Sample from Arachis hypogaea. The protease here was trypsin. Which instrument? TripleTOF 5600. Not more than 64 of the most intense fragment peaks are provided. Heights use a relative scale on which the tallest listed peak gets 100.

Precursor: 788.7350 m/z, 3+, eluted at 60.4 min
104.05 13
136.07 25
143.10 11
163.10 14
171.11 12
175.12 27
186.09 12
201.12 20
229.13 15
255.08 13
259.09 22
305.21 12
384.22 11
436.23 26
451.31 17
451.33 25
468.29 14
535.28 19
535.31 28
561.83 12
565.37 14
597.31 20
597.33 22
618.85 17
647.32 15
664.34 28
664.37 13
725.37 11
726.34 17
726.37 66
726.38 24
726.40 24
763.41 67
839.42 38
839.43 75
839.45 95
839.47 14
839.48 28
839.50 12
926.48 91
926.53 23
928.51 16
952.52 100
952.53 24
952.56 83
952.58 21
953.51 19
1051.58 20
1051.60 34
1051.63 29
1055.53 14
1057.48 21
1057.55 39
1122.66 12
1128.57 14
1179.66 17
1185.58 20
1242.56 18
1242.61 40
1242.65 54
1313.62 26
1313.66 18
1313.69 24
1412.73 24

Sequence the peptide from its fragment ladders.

Precursor neutral mass is 2363.183 Da (m/z 788.7350, charge state 3+).

Reading from the C-terminal end, the y series starts at water plus a proton (19.018):
y1 175.12: +156.10 = R
y3 436.23: +261.11 = a gap that fits F + N (order open)
y4 535.31: +99.08 = V
y5 664.34: +129.03 = E
y6 763.41: +99.07 = V
y7 926.48: +163.07 = Y
y9 1128.57: +202.09 = a gap that fits A + M, or T + T (order open)
y10 1185.58: +57.01 = G
y11 1242.61: +57.03 = G
y13 1412.73: +170.12 = a gap that fits A + V, or G + L/I (order open)
From the last y ion to the intact peptide (MH+): 951.46 = an unresolved gap

The b series goes from the N-terminus, and its starting value is a proton (1.007):
b1 468.29: +467.28 = Y with the terminal +304.21
b2 597.33: +129.04 = E
b3 726.37: +129.04 = E
b4 839.45: +113.08 = L/I
b5 952.53: +113.08 = L/I
b6 1051.60: +99.07 = V
b(n) 1179.66: +128.06 = a gap that fits Q, or A + G (order open)

From b 1051.60, y 1242.61 and the neutral mass: 70.99 = A

Partial sequence: [iTRAQ8plex]-YEELLVAGG<gap 202.09>YVEV<gap 261.11>R. I and L are not distinguished.

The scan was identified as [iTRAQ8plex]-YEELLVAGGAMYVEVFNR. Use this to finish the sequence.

Gap 202.09 -> AM (202.078)
Gap 261.11 -> FN (261.111)
The whole peptide comes to 2363.214 Da, against 2363.183 measured.

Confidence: very strong
What each peak is: 175.12 (y1 +R), 436.23 (y3 +FN), 535.31 (y4 +V), 664.34 (y5 +E), 763.41 (y6 +V), 926.48 (y7 +Y), 1128.57 (y9 +AM), 1185.58 (y10 +G), 1242.61 (y11 +G), 1313.62 (y12 +A), 1412.73 (y13 +V), 468.29 (b1 +[iTRAQ8plex]-Y), 597.33 (b2 +E), 726.37 (b3 +E), 839.45 (b4 +L), 952.53 (b5 +L), 1051.60 (b6 +V), 1122.66 (b7 +A), 1179.66 (b8 +G), 647.32 (y5-NH3), 186.09 (int AGG), 104.05 (M immonium)